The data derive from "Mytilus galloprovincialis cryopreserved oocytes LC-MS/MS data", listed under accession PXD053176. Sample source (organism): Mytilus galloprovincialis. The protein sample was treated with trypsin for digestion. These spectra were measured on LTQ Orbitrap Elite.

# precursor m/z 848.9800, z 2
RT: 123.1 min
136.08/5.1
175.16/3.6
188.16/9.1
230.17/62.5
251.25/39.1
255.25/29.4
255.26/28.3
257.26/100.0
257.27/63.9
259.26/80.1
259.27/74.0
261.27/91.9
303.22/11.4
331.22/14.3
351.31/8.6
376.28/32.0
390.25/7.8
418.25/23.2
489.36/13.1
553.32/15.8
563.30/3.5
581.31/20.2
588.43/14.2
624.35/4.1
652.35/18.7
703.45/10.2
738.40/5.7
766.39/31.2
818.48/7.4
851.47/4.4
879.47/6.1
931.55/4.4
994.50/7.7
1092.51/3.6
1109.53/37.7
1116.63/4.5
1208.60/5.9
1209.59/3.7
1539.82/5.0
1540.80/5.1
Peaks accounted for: 136.08 [imm. Y]; 230.17 [tag ion]; 303.22 [a1]; 331.22 [b1]; 376.28 [y1]; 390.25 [a2]; 418.25 [b2]; 489.36 [y2]; 553.32 [a3]; 563.30 [b3-H2O]; 581.31 [b3]; 588.43 [y3]; 624.35 [a4]; 652.35 [b4]; 703.45 [y4]; 738.40 [a5]; 766.39 [b5]; 818.48 [y5]; 879.47 [b6]; 994.50 [b7]; 1092.51 [b8-NH3]; 1109.53 [b8]; 1208.60 [b9]
Top hit: [TMT6plex]-TSYANIDDVIK[TMT6plex] (high)
Modified residues: a TMT 6/10/11-plex tag on the N-terminus and a TMT 6/10/11-plex tag on K11 | Calculated monoisotopic mass: 1695.9449 Da | Error: +0.3 ppm | Explained intensity: 39% | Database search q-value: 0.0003 | Protein match: Uncharacterized protein (MGAL_10B007857, A0A8B6DKJ4) | Protein's organism: Mytilus galloprovincialis | Measured neutral mass: 1695.945 Da